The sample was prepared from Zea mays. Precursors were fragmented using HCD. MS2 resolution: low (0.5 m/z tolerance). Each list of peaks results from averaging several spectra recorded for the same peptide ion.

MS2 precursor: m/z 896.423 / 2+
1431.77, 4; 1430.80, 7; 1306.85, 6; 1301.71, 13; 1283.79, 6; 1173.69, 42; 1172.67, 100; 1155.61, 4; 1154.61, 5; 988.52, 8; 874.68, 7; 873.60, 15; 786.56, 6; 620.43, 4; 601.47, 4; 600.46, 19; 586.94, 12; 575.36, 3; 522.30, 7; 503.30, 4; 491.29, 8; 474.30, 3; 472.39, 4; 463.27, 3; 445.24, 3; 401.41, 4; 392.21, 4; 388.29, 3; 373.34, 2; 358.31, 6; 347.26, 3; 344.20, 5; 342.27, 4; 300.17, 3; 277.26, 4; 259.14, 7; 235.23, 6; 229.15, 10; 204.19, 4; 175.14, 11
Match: FDVEEPSDSADQALLR
Probability: 99%
Theoretical neutral mass: 1790.8323 Da | Intensity explained: 79% | Bonds covered: 10 of 15
Interpreted peaks: 175.14 y1; 235.23 a2; 344.20 b3-H2O; 401.41 y3; 463.27 a4; 472.39 y4; 474.30 b4-NH3; 491.29 b4; 586.94 y11^2; 600.46 y5; 601.47 y5 iso1; 620.43 b5; 786.56 y7; 873.60 y8; 874.68 y8 iso1; 988.52 y9; 1154.61 y11-H2O; 1172.67 y11; 1173.69 y11 iso1; 1283.79 y12-H2O; 1301.71 y12; 1430.80 y13; 1431.77 y13 iso1